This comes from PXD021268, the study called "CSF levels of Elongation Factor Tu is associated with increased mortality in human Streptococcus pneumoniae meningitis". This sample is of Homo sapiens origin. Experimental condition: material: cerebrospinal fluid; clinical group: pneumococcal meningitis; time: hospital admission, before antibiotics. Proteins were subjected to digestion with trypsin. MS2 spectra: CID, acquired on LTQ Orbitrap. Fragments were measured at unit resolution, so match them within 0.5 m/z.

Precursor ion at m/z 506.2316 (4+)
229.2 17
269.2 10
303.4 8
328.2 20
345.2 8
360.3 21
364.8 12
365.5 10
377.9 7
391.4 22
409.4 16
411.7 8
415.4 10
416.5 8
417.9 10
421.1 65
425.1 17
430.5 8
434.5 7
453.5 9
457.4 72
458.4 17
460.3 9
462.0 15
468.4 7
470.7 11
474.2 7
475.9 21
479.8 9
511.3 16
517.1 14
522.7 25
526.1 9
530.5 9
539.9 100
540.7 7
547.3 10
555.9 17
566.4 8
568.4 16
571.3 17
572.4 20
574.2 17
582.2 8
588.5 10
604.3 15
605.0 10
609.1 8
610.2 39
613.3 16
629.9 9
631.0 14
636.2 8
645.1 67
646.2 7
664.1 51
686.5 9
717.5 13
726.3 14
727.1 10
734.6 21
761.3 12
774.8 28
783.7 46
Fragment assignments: 303.4 = y2, 360.3 = y3, 457.4 = y4, 458.4 = y4 M+1, 475.9 = b8++, 539.9 = b9++, 568.4 = b5, 571.3 = y5, 588.5 = b10++, 613.3 = y10++, 645.1 = b11++, 664.1 = y11++, 734.6 = y6, 783.7 = b13++
Hits:
- GHLFLQTDQPIYNPGQR, carrying a calcium ion in place of two protons (+37.947 Da) at an undetermined site | 0.90